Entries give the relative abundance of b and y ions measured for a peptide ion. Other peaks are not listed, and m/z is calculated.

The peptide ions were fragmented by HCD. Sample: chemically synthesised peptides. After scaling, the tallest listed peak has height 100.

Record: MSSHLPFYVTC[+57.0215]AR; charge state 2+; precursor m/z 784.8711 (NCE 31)
[
(1126.571 12) <y9>
(1013.487 100) <y8>
(916.435 4) <y7>
(769.366 3) <y6>
(606.303 3) <y5>
(556.255 20) <b5>
(507.234 4) <y4>
(443.171 27) <b4>
(406.187 1) <y3>
(175.119 5) <y1>
]

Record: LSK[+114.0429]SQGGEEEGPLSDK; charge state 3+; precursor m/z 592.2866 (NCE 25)
[
(1332.591 2) <y13>
(1216.544 3) <b11>
(1159.523 3) <b10>
(1117.501 14) <y11>
(1060.479 6) <y10>
(1030.480 10) <b9>
(1003.458 12) <y9>
(901.437 23) <b8>
(874.415 61) <y8>
(831.384 61) <y15++>
(814.874 1) <b15++>
(787.868 49) <y14++>
(772.395 15) <b7>
(757.360 2) <b14++>
(745.373 70) <y7>
(715.373 10) <b6>
(713.844 4) <b13++>
(666.799 10) <y13++>
(658.352 14) <b5>
(657.302 3) <b12++>
(623.283 5) <y12++>
(616.330 100) <y6>
(608.776 8) <b11++>
(580.265 28) <b10++>
(559.309 33) <y5>
(530.743 3) <y10++>
(530.293 5) <b4>
(515.744 23) <b9++>
(502.233 4) <y9++>
(462.256 5) <y4>
(451.222 22) <b8++>
(443.261 11) <b3>
(437.711 7) <y8++>
(386.701 4) <b7++>
(373.190 3) <y7++>
(358.190 3) <b6++>
(349.172 42) <y3>
(329.680 2) <b5++>
(308.669 8) <y6++>
(280.158 9) <y5++>
(262.140 14) <y2>
(201.123 22) <b2>
(147.113 5) <y1>
]

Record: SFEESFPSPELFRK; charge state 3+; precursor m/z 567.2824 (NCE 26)
[
(973.547 29) <y8>
(876.494 5) <y7>
(806.904 2) <y13++>
(789.462 16) <y6>
(733.370 100) <y12++>
(727.293 2) <b6>
(668.848 41) <y11++>
(604.327 26) <y10++>
(580.225 1) <b5>
(563.366 3) <y4>
(560.811 16) <y9++>
(493.193 6) <b4>
(487.277 48) <y8++>
(450.282 2) <y3>
(438.751 3) <y7++>
(395.235 13) <y6++>
(364.150 9) <b3>
(235.108 41) <b2>
(147.113 2) <y1>
]

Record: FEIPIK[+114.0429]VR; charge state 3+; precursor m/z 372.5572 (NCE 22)
[
(726.462 14) <y5>
(629.409 10) <y4>
(600.339 4) <b5>
(516.325 58) <y3>
(487.255 21) <b4>
(421.742 1) <b6++>
(420.277 23) <y6++>
(390.202 20) <b3>
(363.735 100) <y5++>
(315.208 2) <y4++>
(277.118 61) <b2>
(274.187 50) <y2>
(258.666 5) <y3++>
(175.119 10) <y1>
]

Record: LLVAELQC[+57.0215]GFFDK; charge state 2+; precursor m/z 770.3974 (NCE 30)
[
(1426.703 1) <y12>
(1313.620 27) <y11>
(1214.551 49) <y10>
(1143.514 24) <y9>
(1014.471 30) <y8>
(901.387 19) <y7>
(773.329 27) <y6>
(657.313 2) <y11++>
(639.408 2) <b6>
(613.298 16) <y5>
(607.779 2) <y10++>
(556.277 6) <y4>
(526.324 7) <b5>
(507.739 2) <y8++>
(409.208 13) <y3>
(397.281 6) <b4>
(326.244 22) <b3>
(262.140 11) <y2>
(227.175 100) <b2>
(147.113 6) <y1>
]

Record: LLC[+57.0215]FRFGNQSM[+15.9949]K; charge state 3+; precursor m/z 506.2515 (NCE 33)
[
(827.372 3) <y7>
(702.332 39) <y11++>
(680.303 3) <y6>
(645.790 100) <y10++>
(565.774 21) <y9++>
(534.274 9) <b4>
(492.240 3) <y8++>
(387.206 3) <b3>
(381.180 7) <y3>
(294.148 7) <y2>
(227.175 16) <b2>
(147.113 10) <y1>
]

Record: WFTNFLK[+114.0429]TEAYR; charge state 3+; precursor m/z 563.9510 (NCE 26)
[
(994.532 11) <y7>
(881.448 31) <y6>
(809.398 10) <b6>
(752.383 38) <y11++>
(696.314 7) <b5>
(678.849 33) <y10++>
(641.317 5) <b9++>
(639.310 100) <y5>
(628.325 11) <y9++>
(571.304 7) <y8++>
(549.246 6) <b4>
(538.262 27) <y4>
(526.272 7) <b7++>
(497.769 13) <y7++>
(441.227 27) <y6++>
(409.219 24) <y3>
(338.182 8) <y2>
(334.155 10) <b2>
(175.119 9) <y1>
]